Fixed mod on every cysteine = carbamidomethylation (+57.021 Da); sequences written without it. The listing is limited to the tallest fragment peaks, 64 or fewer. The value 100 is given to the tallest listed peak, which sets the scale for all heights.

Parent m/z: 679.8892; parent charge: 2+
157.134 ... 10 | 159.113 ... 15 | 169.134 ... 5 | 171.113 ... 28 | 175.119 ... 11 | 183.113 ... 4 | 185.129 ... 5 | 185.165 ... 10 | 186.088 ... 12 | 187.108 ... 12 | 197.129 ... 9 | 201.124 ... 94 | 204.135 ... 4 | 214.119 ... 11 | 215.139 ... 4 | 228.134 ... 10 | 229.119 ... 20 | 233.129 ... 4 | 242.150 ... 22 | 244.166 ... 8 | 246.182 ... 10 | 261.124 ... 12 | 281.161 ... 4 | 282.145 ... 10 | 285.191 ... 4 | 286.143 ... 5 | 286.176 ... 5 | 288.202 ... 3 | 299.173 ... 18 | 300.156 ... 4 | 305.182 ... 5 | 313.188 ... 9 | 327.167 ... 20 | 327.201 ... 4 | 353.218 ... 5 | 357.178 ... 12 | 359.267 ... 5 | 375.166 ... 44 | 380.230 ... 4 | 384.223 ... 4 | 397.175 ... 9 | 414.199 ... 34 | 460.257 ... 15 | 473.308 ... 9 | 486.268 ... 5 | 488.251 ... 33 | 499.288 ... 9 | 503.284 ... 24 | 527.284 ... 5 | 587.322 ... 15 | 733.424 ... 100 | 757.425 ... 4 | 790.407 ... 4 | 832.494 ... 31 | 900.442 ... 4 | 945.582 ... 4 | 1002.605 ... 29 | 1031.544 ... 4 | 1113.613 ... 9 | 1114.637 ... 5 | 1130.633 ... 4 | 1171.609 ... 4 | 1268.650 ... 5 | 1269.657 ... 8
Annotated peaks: 246.182 y2 +VK, 359.267 y3 +I, 473.308 y4 +N, 733.424 y6 +PY, 832.494 y7 +V, 945.582 y8 +L, 1002.605 y9 +G, 229.119 b2 +DI, 357.178 b3 +Q, 414.199 b4 +G, 527.284 b5 +L, 397.175 b4-17, 201.124 a2, 499.288 a5, 169.134 int(VP-28), 171.113 int(GL), 186.088 int(QG), 197.129 int(VP), 228.134 int(NI), 233.129 int(PY-28), 242.150 int(IQ), 261.124 int(PY), 299.173 int(IQG), 327.201 int(NIV), 375.166 int(PYN), 488.251 int(PYNI), 587.322 int(PYNIV)
Putative peptide: DIQGLVPYNIVK
P(correct): 99%
Mods: none
Elemental formula: C63H103N15O18
Precursor mass error: +2.4 ppm
Explained intensity: 68%
Bond coverage: 8 of 11
Source protein: Chaperone, heat shock protein 70 (dnaK, B5YMV8)
Residues: 121-132
Observed mass: 1357.764 Da
Residues whose order the peaks leave open: D1-I2, P7-Y8, V11-K12

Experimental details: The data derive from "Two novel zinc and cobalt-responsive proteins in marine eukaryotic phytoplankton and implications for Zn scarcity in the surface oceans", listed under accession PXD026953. Conditions of this sample: organism: Thalassiosira pseudonana; strain: CCMP1335; material: whole cells; treatment: cobalt added (no zinc); time: log phase; medium: EDTA-buffered trace metal seawater medium. Proteolysis: trypsin. Tandem mass spectra were obtained on Q Exactive.